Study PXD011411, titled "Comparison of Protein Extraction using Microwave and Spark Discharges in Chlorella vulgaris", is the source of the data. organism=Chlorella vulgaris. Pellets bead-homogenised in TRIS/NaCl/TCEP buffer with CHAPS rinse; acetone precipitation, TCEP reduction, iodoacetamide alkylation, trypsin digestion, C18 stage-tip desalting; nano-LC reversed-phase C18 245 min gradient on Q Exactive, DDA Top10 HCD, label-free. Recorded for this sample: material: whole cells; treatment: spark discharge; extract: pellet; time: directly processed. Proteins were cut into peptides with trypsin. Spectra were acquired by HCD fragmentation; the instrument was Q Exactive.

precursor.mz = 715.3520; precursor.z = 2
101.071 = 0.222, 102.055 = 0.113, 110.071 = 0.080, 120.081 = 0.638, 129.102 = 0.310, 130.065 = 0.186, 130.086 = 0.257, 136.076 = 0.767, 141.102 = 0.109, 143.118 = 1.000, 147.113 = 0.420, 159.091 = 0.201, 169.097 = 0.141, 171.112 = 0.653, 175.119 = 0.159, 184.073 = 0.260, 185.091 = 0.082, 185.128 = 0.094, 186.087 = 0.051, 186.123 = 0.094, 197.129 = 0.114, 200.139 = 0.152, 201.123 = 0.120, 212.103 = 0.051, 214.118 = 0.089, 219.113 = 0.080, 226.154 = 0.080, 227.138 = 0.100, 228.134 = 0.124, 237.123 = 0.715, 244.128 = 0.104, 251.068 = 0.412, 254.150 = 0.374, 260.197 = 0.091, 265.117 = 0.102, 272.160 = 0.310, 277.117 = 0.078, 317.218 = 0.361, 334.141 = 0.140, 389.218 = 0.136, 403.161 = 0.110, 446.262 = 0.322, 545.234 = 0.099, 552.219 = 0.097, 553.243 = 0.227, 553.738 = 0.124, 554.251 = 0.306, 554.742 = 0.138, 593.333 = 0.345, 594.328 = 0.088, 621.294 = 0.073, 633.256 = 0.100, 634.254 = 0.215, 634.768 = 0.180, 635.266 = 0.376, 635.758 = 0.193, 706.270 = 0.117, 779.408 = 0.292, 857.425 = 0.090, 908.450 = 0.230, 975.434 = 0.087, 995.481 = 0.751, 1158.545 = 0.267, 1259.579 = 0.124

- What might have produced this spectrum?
    GLTYSEWFEGLK (0.99)

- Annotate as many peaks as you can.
  102.055 Imm-E; 120.081 Imm-F; 129.102 y1-18; 130.086 y1-17; 136.076 Imm-Y; 143.118 a2; 147.113 y1; 159.091 Imm-W; 171.112 b2; 237.123 int TY-28; 254.150 b3-18; 260.197 y2; 265.117 int TY; 272.160 b3; 277.117 int FE; 317.218 y3; 334.141 int FEG; 403.161 int SEW; 446.262 y4; 593.333 y5; 621.294 y10-18^2+; 779.408 y6; 908.450 y7; 995.481 y8; 1158.545 y9

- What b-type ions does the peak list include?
  b2 and b3.

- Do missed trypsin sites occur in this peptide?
  Missed sites: 0.

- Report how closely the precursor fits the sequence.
  Taking 715.3535 as the calculated m/z, the error equals -2.2 ppm.